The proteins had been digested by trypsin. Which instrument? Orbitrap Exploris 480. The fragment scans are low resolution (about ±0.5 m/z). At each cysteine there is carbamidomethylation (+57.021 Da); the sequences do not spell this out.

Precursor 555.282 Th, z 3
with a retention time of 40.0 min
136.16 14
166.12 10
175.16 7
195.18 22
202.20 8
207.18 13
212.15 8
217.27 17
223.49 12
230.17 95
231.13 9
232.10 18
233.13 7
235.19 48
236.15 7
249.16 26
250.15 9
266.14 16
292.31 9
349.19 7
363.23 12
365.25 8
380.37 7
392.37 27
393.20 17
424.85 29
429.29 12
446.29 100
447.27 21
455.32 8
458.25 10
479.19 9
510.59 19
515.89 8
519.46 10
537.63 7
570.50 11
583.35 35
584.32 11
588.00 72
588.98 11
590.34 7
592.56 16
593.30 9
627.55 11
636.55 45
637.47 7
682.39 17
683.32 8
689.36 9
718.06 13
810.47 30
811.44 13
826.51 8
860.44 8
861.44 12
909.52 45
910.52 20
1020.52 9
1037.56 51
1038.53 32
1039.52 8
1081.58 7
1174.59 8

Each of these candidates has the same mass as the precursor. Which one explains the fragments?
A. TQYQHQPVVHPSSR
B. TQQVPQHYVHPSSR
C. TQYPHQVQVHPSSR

The answer is C, TQYPHQVQVHPSSR.

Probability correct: 99%
Labelled peaks:
y4	446.29
b2	230.17
y10++	588.00
y9	1037.56
y11++	636.55
y8	909.52
y5	583.35
y9 isotope	1038.53
y7	810.47
y11+++	424.85
y10+++	392.37
y4 isotope	447.27
y8 isotope	910.52
y6	682.39
Y immonium	136.16
y7 isotope	811.44
y12++	718.06
y4-NH3	429.29
y5 isotope	584.32
y9++	519.46
y5++	292.31
y9-NH3	1020.52
y12+++	479.19
y10	1174.59
y8++	455.32
b2-H2O	212.15
y6 isotope	683.32
a3	365.25
a2	202.20
a7	826.51
y1	175.16
b9	1081.58
y3	349.19